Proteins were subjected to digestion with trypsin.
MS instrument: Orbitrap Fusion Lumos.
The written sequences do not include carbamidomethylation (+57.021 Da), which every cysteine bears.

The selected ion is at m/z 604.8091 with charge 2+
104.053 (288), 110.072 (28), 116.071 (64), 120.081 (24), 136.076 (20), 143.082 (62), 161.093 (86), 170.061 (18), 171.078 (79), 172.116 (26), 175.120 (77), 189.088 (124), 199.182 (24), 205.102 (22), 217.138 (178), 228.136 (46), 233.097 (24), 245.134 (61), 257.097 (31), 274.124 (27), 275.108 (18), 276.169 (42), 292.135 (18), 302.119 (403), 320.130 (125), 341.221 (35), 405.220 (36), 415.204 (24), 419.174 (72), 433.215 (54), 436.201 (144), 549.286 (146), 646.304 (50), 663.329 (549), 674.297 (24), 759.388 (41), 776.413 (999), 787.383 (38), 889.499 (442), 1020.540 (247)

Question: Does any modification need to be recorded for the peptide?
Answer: No, none.

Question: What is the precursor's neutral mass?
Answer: Multiplying (m/z − 1.00728) by 2 gives a neutral mass of 1207.604 Da.

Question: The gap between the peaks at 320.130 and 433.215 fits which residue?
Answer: Delta = 113.085; match: leucine or isoleucine (L/I) (residue mass 113.084).

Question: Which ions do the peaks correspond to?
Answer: immonium M 104.053, a2 161.093, b2-H2O 171.078, y1 175.120, b2 189.088, TM-CO internal 205.102, MI-CO internal 217.138, LN internal 228.136, TM internal 233.097, MI internal 245.134, IC internal 274.124, y2 276.169, a3 292.135, b3-H2O 302.119, b3 320.130, ILN internal 341.221, a4 405.220, b4-H2O 415.204, y3-NH3 419.174, b4 433.215, y3 436.201, y4 549.286, y5-NH3 646.304, y5 663.329, y6-NH3 759.388, y6 776.413, y7 889.499, y8 1020.540

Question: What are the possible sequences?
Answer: STMILNICTR [0.99]